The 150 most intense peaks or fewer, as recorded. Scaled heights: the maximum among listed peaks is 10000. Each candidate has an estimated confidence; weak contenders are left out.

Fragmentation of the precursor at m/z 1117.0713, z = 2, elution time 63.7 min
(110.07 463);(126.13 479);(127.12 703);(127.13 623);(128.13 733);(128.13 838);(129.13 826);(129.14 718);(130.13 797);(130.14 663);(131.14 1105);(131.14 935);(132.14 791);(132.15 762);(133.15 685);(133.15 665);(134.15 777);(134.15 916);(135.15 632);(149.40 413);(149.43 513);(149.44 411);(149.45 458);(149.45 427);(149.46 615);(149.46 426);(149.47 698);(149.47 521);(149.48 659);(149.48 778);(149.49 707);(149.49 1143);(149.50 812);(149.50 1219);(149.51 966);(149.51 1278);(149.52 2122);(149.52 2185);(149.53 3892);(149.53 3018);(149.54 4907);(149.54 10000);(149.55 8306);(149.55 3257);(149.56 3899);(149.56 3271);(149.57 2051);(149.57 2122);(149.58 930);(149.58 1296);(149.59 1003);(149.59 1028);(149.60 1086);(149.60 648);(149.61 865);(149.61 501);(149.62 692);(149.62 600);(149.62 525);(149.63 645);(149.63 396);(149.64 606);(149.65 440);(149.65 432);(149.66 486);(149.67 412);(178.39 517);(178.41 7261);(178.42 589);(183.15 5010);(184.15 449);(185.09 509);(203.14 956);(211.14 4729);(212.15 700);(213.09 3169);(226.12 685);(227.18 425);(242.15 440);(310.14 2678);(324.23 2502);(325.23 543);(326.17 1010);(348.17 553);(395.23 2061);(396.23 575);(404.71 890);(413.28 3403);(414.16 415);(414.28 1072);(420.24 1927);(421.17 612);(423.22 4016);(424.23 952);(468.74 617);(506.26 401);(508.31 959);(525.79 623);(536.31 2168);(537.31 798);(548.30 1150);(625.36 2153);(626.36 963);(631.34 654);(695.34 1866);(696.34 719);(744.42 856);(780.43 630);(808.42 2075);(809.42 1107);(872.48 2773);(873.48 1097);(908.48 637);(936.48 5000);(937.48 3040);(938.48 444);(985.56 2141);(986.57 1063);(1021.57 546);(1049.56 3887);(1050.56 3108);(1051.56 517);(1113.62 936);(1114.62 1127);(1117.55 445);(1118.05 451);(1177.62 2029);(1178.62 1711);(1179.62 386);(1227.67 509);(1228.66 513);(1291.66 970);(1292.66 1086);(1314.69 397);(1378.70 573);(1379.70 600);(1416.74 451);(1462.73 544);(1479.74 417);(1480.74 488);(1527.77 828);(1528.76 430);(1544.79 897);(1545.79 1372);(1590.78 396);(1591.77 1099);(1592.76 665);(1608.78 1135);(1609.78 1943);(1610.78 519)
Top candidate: [+304.2071]-DQM[+15.9949]LQIQNSTEPDPLLA
Confidence in the match: very strong
Alternative assignments: none close
Theoretical neutral mass: 2232.1269 Da
Explained intensity: 37%
Cleavages seen: 13 of 16
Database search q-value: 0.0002
Taxon: Homo sapiens
Neutral mass: 2232.128 Da
Ion assignments:
126.13,reporter ion
127.12,reporter ion
127.13,reporter ion
128.13,reporter ion
128.13,reporter ion
129.13,reporter ion
129.14,reporter ion
130.13,reporter ion
130.14,reporter ion
131.14,reporter ion
131.14,reporter ion
132.14,reporter ion
132.15,reporter ion
133.15,reporter ion
133.15,reporter ion
134.15,reporter ion
134.15,reporter ion
135.15,reporter ion
203.14,y2
413.28,y4
414.28,y4 13C
420.24,b1
548.30,b2
625.36,y6
626.36,y6 13C
631.34,b3-64
695.34,b3
696.34,b3 13C
744.42,b4-64
780.43,a4
808.42,b4
809.42,b4 13C
872.48,b5-64
873.48,b5-64 13C
908.48,a5
936.48,b5
937.48,b5 13C
938.48,b5 13C2
985.56,b6-64
986.57,b6-64 13C
1021.57,a6
1049.56,b6
1050.56,b6 13C
1051.56,b6 13C2
1113.62,b7-64
1114.62,b7-64 13C
1177.62,b7
1178.62,b7 13C
1179.62,b7 13C2
1227.67,b8-64
1228.66,b8-64 13C
1291.66,b8
1292.66,b8 13C
1314.69,b9-64
1378.70,b9
1379.70,b9 13C
1479.74,b10
1480.74,b10 13C
1544.79,b11-64
1545.79,b11-64 13C
1590.78,b11-18
1608.78,b11
1609.78,b11 13C
1610.78,b11 13C2

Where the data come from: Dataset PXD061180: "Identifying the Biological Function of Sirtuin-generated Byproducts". Species sampled: Homo sapiens. Sample details: strain: HCT116; material: cell lysate; extract: soluble fraction after 48-58 °C heat gradient; multiplexed treatments: water control, O-acetyl-ADP-ribose, ADP-ribose, nicotinamide, NAD, AMP (1 mM each). Peptides were produced with trypsin as the protease. The fragmentation method was HCD, and the measurements were made on Orbitrap Fusion Lumos.